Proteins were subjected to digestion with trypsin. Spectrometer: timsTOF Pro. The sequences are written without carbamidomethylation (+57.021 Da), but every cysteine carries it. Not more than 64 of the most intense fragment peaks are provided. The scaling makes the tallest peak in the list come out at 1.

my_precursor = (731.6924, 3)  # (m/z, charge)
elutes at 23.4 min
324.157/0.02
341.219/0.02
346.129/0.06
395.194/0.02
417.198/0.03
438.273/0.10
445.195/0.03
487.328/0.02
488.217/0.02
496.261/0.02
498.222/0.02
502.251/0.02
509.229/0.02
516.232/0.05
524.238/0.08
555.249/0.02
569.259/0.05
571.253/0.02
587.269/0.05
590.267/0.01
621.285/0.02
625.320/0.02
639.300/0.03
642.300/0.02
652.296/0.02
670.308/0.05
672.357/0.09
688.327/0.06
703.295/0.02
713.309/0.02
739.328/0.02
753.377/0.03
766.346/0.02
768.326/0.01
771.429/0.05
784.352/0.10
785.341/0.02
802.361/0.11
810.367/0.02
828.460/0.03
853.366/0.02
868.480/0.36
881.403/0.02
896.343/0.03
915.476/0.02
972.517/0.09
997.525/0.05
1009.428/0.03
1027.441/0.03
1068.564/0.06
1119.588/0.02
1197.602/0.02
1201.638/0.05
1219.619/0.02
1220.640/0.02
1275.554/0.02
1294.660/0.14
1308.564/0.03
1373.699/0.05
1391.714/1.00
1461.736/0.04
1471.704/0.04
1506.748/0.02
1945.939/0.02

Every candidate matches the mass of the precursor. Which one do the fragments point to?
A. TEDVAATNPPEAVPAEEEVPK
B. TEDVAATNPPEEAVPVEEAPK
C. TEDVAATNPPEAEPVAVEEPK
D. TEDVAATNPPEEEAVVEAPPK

The answer is C, TEDVAATNPPEAEPVAVEEPK.

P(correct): 99%
Peaks accounted for: 502.251 -> y4, 672.357 -> y6, 771.429 -> y7, 868.480 -> y8, 997.525 -> y9, 1068.564 -> y10, 1197.602 -> y11, 1294.660 -> y12, 1391.714 -> y13, 753.377 -> y14 2+, 346.129 -> b3, 445.195 -> b4, 516.232 -> b5, 587.269 -> b6, 802.361 -> b8, 1373.699 -> y13-H2O, 915.476 -> y18-H2O 2+, 1945.939 -> y19-NH3, 498.222 -> b5-H2O, 569.259 -> b6-H2O, 670.308 -> b7-H2O, 784.352 -> b8-H2O, 785.341 -> b8-NH3, 881.403 -> b9-H2O, 1308.564 -> b13-NH3, 417.198 -> a4, 324.157 -> int. PPE, 395.194 -> int. PPEA, 524.238 -> int. PPEAE, 625.320 -> int. PVAVEE